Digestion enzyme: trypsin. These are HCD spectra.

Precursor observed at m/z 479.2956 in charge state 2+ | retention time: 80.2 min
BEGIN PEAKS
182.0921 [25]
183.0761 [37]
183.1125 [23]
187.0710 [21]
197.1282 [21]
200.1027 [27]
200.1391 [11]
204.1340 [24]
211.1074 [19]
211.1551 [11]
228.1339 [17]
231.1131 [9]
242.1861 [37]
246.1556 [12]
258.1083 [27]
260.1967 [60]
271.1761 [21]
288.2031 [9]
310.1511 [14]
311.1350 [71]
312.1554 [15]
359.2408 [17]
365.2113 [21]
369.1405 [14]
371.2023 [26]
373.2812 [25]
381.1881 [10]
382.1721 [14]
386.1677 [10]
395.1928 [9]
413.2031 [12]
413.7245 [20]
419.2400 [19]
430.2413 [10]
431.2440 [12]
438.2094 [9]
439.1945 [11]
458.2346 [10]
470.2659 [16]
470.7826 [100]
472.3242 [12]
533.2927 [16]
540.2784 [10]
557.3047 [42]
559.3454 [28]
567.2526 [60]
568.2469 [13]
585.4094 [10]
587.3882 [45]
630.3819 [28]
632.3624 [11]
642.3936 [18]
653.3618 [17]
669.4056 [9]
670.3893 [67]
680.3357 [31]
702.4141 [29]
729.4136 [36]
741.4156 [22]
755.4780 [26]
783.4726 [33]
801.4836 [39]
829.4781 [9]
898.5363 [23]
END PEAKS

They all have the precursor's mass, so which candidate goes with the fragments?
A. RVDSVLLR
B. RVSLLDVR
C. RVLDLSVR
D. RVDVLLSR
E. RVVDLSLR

A - RVDSVLLR. In terms of matched b and y ions, the counts are 9 for A, 3 for B, 3 for C, 6 for D and 6 for E.

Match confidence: 0.99
Fragment assignments: {"271.1761": "y2-NH3", "288.2031": "y2", "371.2023": "b3", "430.2413": "a4", "458.2346": "b4", "470.7826": "precursor-NH3²⁺", "540.2784": "b5-NH3", "557.3047": "b5", "587.3882": "y5", "642.3936": "a6", "653.3618": "b6-NH3", "670.3893": "b6", "702.4141": "y6", "755.4780": "a7", "783.4726": "b7", "801.4836": "y7"}